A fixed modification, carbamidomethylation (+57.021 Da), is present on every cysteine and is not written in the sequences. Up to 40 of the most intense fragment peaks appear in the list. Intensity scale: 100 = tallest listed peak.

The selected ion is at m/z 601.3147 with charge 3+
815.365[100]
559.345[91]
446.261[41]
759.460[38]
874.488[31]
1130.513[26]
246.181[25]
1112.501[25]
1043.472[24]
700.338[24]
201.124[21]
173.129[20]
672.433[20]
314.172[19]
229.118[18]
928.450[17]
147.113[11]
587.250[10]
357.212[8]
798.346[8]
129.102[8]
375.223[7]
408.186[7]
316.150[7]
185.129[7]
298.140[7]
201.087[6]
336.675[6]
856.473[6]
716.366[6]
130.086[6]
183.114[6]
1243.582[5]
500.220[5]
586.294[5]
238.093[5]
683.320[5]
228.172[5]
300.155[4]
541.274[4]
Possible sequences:
- DNSRNLDLDSIIAEVK (prob. 0.99)
Modifications: none
Chemical formula: C75H128N22O29
Calculated mass: 1800.9218 Da
Matched intensity: 95%
Cleavages seen: 11 of 15
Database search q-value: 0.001
Source protein: Keratin, type II cytoskeletal 2 epidermal (KRT2, P35908)
Location: 338-353
Taxon: Homo sapiens
Measured neutral mass: 1800.922 Da
Peptide ends: one end was not made by the enzyme
Labelled peaks:
* 129.102 = y1-H2O
* 130.086 = y1-NH3
* 147.113 = y1
* 173.129 = internal SI-CO
* 183.114 = internal SI-H2O
* 185.129 = internal IA
* 201.087 = internal AE
* 201.124 = internal SI
* 228.172 = y2-H2O
* 229.118 = internal LD
* 246.181 = y2
* 298.140 = internal LDS-H2O
* 300.155 = internal AEV
* 314.172 = internal IAE
* 316.150 = internal LDS
* 357.212 = y3-H2O
* 375.223 = y3
* 408.186 = b7^2+
* 446.261 = y4
* 559.345 = y5
* 587.250 = b5
* 672.433 = y6
* 700.338 = b6
* 759.460 = y7
* 798.346 = b7-NH3
* 815.365 = b7
* 856.473 = y8-H2O
* 874.488 = y8
* 928.450 = b8
* 1043.472 = b9
* 1112.501 = b10-H2O
* 1130.513 = b10
* 1243.582 = b11

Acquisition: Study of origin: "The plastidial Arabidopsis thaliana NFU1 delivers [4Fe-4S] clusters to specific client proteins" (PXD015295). Species sampled: Arabidopsis thaliana. Experimental condition: material: seedlings; time: 14 days; extract: anti-GFP co-immunoprecipitate. The protease here was trypsin. Instrument: Q Exactive. Processing: isotope clusters collapsed and converted to charge 1; other peaks left as measured.